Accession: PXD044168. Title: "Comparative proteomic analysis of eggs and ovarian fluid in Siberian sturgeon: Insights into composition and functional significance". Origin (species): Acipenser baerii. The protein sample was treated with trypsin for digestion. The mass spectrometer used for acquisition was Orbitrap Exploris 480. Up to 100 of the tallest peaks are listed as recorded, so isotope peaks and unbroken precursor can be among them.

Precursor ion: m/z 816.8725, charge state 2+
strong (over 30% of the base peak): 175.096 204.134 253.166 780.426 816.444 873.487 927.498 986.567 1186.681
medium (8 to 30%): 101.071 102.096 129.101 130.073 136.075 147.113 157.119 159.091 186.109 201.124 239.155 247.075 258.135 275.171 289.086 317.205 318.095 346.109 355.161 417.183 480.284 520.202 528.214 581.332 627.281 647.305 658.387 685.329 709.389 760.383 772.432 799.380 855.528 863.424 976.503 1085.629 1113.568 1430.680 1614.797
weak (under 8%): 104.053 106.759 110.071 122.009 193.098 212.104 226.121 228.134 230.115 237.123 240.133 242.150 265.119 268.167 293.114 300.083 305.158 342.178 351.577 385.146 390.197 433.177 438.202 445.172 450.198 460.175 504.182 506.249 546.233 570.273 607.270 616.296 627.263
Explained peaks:
101.071,immonium Q
104.053,immonium M
129.101,y1-H2O
136.075,immonium Y
147.113,y1
159.091,immonium W
204.134,y2
300.083,int(DSD-H2O)
318.095,int(DSD)
480.284,y4
581.332,y5
709.389,y6
780.426,y7
927.498,y8
1113.568,y9
1430.680,y12
Ranked matches:
- AMDSDWFAQTYIGK (prob. 99%)
Calculated monoisotopic mass: 1631.7290 Da; Precursor error: +0.9 ppm; Bond coverage: 9 of 13; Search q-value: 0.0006